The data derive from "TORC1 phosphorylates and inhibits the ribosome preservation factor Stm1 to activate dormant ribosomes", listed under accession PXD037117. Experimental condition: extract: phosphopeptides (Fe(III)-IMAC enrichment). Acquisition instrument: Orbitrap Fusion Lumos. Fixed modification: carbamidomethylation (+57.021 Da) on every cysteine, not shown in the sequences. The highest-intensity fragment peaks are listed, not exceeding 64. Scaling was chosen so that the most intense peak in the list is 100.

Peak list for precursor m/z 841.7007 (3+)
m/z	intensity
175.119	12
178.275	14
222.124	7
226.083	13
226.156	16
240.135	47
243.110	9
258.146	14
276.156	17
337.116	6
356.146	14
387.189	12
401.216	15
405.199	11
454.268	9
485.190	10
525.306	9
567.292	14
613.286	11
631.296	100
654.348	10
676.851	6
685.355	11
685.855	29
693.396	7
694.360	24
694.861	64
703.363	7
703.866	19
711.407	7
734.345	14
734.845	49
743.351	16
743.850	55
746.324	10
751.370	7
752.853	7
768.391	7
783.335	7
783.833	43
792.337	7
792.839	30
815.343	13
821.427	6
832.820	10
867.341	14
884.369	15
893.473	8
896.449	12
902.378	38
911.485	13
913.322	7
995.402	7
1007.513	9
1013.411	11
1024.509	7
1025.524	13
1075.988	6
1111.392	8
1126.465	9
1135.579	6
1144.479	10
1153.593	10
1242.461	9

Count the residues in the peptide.
21 residues in total.

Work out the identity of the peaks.
276.156 is y2; 405.199 is y3; 631.296 is y5; 746.324 is y6; 913.322 is y7; 1242.461 is y10; 258.146 is b2; 711.407 is b6; 911.485 is b8; 1025.524 is b9; 1153.593 is b10; 387.189 is y3-H2O; 613.286 is y5-H2O; 815.343 is y7-H3PO4; 902.378 is y8-H3PO4; 1111.392 is y9-NH3; 1144.479 is y10-H3PO4; 240.135 is b2-H2O; 693.396 is b6-H2O; 893.473 is b8-H2O; 1007.513 is b9-H2O; 1135.579 is b10-H2O; 226.156 is internal-KP; 243.110 is internal-NQ; 356.146 is internal-PEE; 454.268 is internal-PKEV; 485.190 is internal-PEEE; 525.306 is internal-PKEVA; 654.348 is internal-PKEVAE

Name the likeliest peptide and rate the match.
EKPKEVAENQQNQSS(ph)DPEEEK
Probability: 0.95
Runners-up: none

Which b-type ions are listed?
b2, b6, b8, b9 and b10.

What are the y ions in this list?
y2, y3, y5, y6, y7 and y10.

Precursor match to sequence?
Against the calculated m/z of 841.7009, the error is -0.3 ppm.

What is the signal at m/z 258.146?
Assignment for m/z 258.146: b2, i.e. the first 2 residues (EK), charge 1+.